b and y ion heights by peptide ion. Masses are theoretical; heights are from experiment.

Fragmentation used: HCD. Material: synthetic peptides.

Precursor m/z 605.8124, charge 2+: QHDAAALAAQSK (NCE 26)
	147.113 (6) <y1>
	234.145 (25) <y2>
	266.125 (19) <b2>
	362.203 (12) <y3>
	381.152 (6) <b3>
	433.241 (25) <y4>
	504.278 (38) <y5>
	541.783 (31) <y11 2+>
	617.362 (38) <y6>
	688.399 (62) <y7>
	759.436 (44) <y8>
	830.473 (38) <y9>
	945.500 (100) <y10>

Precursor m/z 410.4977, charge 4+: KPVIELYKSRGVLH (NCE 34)
	156.077 (100) <y1>
	226.155 (4) <b2>
	269.161 (13) <y2>
	320.519 (2) <y8 3+>
	325.223 (11) <b3>
	334.696 (7) <y6 2+>
	358.214 (2) <y9 3+>
	398.743 (18) <y7 2+>
	425.251 (3) <y4>
	438.307 (10) <b4>
	438.922 (1) <y11 3+>
	480.275 (24) <y8 2+>
	504.296 (6) <y13 3+>
	536.817 (15) <y9 2+>
	567.350 (7) <b5>
	581.352 (2) <y5>
	601.338 (14) <y10 2+>
	607.866 (2) <b10 2+>
	657.880 (17) <y11 2+>
	668.384 (12) <y6>
	680.434 (2) <b6>
	707.414 (5) <y12 2+>
	796.479 (10) <y7>
	959.542 (9) <y8>
	1072.626 (5) <y9>
	1201.669 (3) <y10>

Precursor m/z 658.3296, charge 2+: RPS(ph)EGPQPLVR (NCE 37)
	175.119 (74) <y1>
	254.161 (100) <b2>
	274.187 (7) <y2>
	484.324 (17) <y4>
	709.436 (14) <y6>
	766.457 (44) <y7>
	832.335 (16) <b7>
	895.500 (39) <y8>

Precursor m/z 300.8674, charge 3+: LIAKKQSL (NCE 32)
	132.102 (79) <y1>
	219.134 (35) <y2>
	337.713 (54) <y6 2+>
	347.193 (16) <y3>
	385.250 (27) <b7 2+>
	394.255 (14) <y7 2+>
	475.287 (100) <y4>
	603.382 (82) <y5>
	674.420 (76) <y6>

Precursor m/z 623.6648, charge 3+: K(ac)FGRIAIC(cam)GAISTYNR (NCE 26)
	175.119 (6) <y1>
	358.216 (14) <b6 2+>
	377.198 (3) <y6 2+>
	414.758 (5) <b7 2+>
	452.225 (5) <y3>
	494.773 (13) <b8 2+>
	521.243 (14) <y9 2+>
	523.284 (34) <b9 2+>
	553.273 (19) <y4>
	558.803 (35) <b10 2+>
	615.345 (23) <b11 2+>
	640.305 (100) <y5>
	753.389 (55) <y6>
	776.407 (24) <y14 2+>
	824.426 (4) <y7>
	828.509 (34) <b7>
	849.941 (16) <y15 2+>
	881.448 (40) <y8>
	988.540 (4) <b8>
	1041.478 (23) <y9>
	1045.561 (5) <b9>
	1116.598 (30) <b10>

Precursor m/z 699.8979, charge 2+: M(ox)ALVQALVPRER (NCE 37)
	175.119 (89) <y1>
	219.080 (72) <b2>
	304.162 (28) <y2>
	332.164 (100) <b3>
	420.756 (13) <y7 2+>
	431.232 (10) <b4>
	484.785 (29) <y8 2+>
	534.320 (30) <y9 2+>
	557.315 (62) <y4>
	590.862 (34) <y10 2+>
	626.380 (39) <y11 2+>
	630.328 (5) <b6>
	656.384 (25) <y5>
	769.468 (36) <y6>
	840.505 (55) <y7>
	968.564 (67) <y8>
	1067.632 (29) <y9>
	1180.716 (9) <y10>

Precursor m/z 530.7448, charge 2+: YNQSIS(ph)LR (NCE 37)
	175.119 (100) <y1>
	278.114 (88) <b2>
	288.203 (94) <y2>
	406.172 (13) <b3>
	455.201 (27) <y3>
	655.317 (13) <y5>

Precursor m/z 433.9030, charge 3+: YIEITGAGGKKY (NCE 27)
	182.081 (11) <y1>
	276.661 (4) <y5 2+>
	277.155 (26) <b2>
	310.176 (10) <y2>
	312.179 (5) <y6 2+>
	340.690 (13) <y7 2+>
	391.214 (46) <y8 2+>
	406.197 (8) <b3>
	438.271 (2) <y3>
	447.756 (28) <y9 2+>
	495.293 (5) <y4>
	512.277 (100) <y10 2+>
	552.314 (31) <y5>
	559.814 (2) <b11 2+>
	568.819 (42) <y11 2+>
	623.351 (11) <y6>
	677.350 (2) <b6>
	680.373 (43) <y7>
	781.420 (73) <y8>
	894.504 (12) <y9>
	1023.547 (4) <y10>

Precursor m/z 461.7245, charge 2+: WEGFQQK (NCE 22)
	147.113 (6) <y1>
	275.171 (5) <y2>
	316.129 (40) <b2>
	373.151 (3) <b3>
	403.230 (3) <y3>
	520.219 (2) <b4>
	550.298 (6) <y4>
	607.320 (100) <y5>
	736.362 (37) <y6>

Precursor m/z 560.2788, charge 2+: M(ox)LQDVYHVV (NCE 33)
	118.086 (11) <y1>
	217.155 (35) <y2>
	261.127 (53) <b2>
	354.214 (100) <y3>
	389.185 (38) <b3>
	452.205 (29) <b7 2+>
	504.212 (25) <b4>
	517.277 (59) <y4>
	603.281 (29) <b5>
	616.345 (25) <y5>
	731.372 (54) <y6>
	766.344 (41) <b6>
	859.431 (62) <y7>
	972.515 (23) <y8>

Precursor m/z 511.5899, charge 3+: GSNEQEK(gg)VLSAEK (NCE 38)
	145.061 (17) <b2>
	147.113 (38) <y1>
	259.104 (4) <b3>
	274.158 (3) <y5 2+>
	276.155 (24) <y2>
	347.193 (31) <y3>
	388.146 (8) <b4>
	434.225 (100) <y4>
	547.309 (92) <y5>
	645.247 (5) <b6>
	646.377 (48) <y6>
	887.385 (5) <b7>
	888.515 (5) <y7>
	1017.557 (11) <y8>

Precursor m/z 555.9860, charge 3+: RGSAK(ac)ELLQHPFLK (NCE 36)
	147.113 (22) <y1>
	260.197 (20) <y2>
	271.656 (20) <b5 2+>
	301.162 (1) <b3>
	321.192 (4) <y5 2+>
	336.177 (13) <b6 2+>
	372.199 (13) <b4>
	392.719 (7) <b7 2+>
	407.265 (10) <y3>
	441.763 (1) <y7 2+>
	449.261 (3) <b8 2+>
	504.318 (73) <y4>
	542.305 (39) <b5>
	581.820 (19) <b10 2+>
	630.346 (6) <b11 2+>
	641.377 (13) <y5>
	671.347 (100) <b6>
	703.881 (10) <b12 2+>
	769.436 (14) <y6>
	784.431 (46) <b7>
	882.520 (19) <y7>
	897.515 (19) <b8>
	995.604 (7) <y8>
	1025.574 (40) <b9>
	1124.646 (4) <y9>
	1162.633 (10) <b10>